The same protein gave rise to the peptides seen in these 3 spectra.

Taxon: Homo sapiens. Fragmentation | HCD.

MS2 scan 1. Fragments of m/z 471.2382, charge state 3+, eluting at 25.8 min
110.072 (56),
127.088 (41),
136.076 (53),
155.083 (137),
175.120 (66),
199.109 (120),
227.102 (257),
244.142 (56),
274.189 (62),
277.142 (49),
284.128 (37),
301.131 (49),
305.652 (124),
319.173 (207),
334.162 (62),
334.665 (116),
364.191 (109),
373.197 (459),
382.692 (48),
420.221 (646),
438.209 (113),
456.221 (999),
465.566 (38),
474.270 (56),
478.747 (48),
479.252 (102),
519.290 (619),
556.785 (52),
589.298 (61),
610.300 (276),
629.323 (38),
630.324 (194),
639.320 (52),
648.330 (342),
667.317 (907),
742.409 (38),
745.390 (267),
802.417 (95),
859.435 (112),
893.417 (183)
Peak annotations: 175.12 is y1, 319.17 is y3, 420.22 is y4, 519.29 is y5, 648.33 is y6, 745.39 is y7, 373.20 is y7²⁺, 802.42 is y8, 859.44 is y9, 478.75 is y10²⁺, 244.14 is b2, 456.22 is b4, 277.14 is b5²⁺, 610.30 is b6, 305.65 is b6²⁺, 667.32 is b7, 334.16 is b7²⁺, 382.69 is b8²⁺, 893.42 is b9, 630.32 is y6-H2O, 364.19 is y7-H2O²⁺, 438.21 is b4-H2O, 639.32 is a7, 465.57 is prec-NH3³⁺, 127.09 is int PG-CO, 155.08 is int PG, 199.11 is int PE-CO, 227.10 is int PE, 284.13 is int GPE
Proposed sequence: RSPDPGGPEVTGSR
Estimated confidence: 99%
Other candidates: none found

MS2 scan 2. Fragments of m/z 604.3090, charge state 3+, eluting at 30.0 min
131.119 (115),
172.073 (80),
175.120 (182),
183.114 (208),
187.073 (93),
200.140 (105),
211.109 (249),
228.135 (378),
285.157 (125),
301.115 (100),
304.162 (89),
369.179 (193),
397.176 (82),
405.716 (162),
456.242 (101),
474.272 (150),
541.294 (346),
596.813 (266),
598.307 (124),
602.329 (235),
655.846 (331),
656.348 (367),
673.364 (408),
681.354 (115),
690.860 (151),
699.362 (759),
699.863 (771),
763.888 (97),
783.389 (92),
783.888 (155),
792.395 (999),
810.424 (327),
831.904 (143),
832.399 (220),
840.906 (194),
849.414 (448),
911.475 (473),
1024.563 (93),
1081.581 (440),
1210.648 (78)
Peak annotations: 175.12 is y1, 304.16 is y2, 474.27 is y4, 602.33 is y5, 673.36 is y6, 810.42 is y7, 405.72 is y7²⁺, 911.48 is y8, 456.24 is y8²⁺, 1024.56 is y9, 1081.58 is y10, 541.29 is y10²⁺, 655.85 is y12²⁺, 699.36 is y13²⁺, 763.89 is y14²⁺, 792.40 is y15²⁺, 849.41 is y16²⁺, 228.14 is b2, 285.16 is b3, 596.81 is y11-NH3²⁺, 783.39 is y15-H2O²⁺, 783.89 is y15-NH3²⁺, 840.91 is y16-NH3²⁺, 211.11 is b2-NH3, 397.18 is b4-NH3, 200.14 is a2, 598.31 is prec-H2O³⁺, 172.07 is int NG, 187.07 is int GE, 301.12 is int NGE, 656.35 is y12²⁺ iso1, 699.86 is y13²⁺ iso1
Proposed sequence: INGESTQGLTHAQAVER
Estimated confidence: 99%
Other candidates: none found

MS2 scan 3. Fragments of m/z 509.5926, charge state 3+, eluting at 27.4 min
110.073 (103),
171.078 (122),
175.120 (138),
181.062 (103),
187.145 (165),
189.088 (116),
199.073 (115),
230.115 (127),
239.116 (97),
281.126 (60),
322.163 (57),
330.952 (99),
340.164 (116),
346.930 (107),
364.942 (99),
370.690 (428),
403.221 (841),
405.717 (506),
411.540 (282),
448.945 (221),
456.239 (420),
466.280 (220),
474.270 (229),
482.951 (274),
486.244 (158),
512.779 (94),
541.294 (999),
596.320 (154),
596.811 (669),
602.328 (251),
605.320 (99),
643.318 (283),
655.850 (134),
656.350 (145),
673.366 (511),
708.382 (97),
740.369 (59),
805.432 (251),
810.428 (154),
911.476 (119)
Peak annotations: 175.12 is y1, 474.27 is y4, 602.33 is y5, 673.37 is y6, 810.43 is y7, 405.72 is y7²⁺, 911.48 is y8, 456.24 is y8²⁺, 512.78 is y9²⁺, 541.29 is y10²⁺, 605.32 is y11²⁺, 655.85 is y12²⁺, 596.32 is y11-H2O²⁺, 596.81 is y11-NH3²⁺, 199.07 is b2-H2O, 189.09 is a2, 230.12 is int TQ, 239.12 is int TH, 110.07 is imm H, 656.35 is y12²⁺ iso1
Proposed sequence: ESTQGLTHAQAVER
Estimated confidence: 99%
Other candidates: none found

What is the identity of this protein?
PDZ domain-containing protein MAGIX (MAGIX, Q9H6Y5).

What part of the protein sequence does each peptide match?
INGESTQGLTHAQAVER (177-193), ESTQGLTHAQAVER (180-193), RSPDPGGPEVTGSR (233-246).

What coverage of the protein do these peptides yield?
The covered part amounts to 31 of 334 residues (9%).